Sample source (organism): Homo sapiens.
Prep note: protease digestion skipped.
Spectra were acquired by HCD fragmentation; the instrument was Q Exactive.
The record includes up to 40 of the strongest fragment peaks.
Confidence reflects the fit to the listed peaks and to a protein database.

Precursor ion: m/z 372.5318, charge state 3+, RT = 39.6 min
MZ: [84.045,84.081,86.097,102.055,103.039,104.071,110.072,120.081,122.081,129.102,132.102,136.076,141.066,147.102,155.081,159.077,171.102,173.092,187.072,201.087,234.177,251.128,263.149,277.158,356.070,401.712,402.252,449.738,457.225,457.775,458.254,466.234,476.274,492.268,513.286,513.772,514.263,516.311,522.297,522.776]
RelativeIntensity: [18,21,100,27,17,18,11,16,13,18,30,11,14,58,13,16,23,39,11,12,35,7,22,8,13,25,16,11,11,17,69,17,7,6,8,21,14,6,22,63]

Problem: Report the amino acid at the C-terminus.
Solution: The residue is leucine or isoleucine (L/I).

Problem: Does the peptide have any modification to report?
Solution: No.

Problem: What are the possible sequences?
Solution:
* AENRELRDL (98%)

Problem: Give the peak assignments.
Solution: E-H2O immonium (84.045), L/I immonium (86.097), E immonium (102.055), y1 (132.102), a2 (173.092), b2 (201.087), y7-NH3++ (449.738), y7++ (458.254), y8-H2O++ (513.772), y8-NH3++ (514.263), y4 (516.311), y8++ (522.776)

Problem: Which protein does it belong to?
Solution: Coiled-coil domain-containing protein 85B (CCDC85B, Q15834), residues 72 to 80.

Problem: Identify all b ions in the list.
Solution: b2.

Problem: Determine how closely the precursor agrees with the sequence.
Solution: The deviation from the calculated m/z of 372.5316 is +0.4 ppm.

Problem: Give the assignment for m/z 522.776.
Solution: m/z 522.776: y8++, the last 8 residues (ENRELRDL), charge 2+.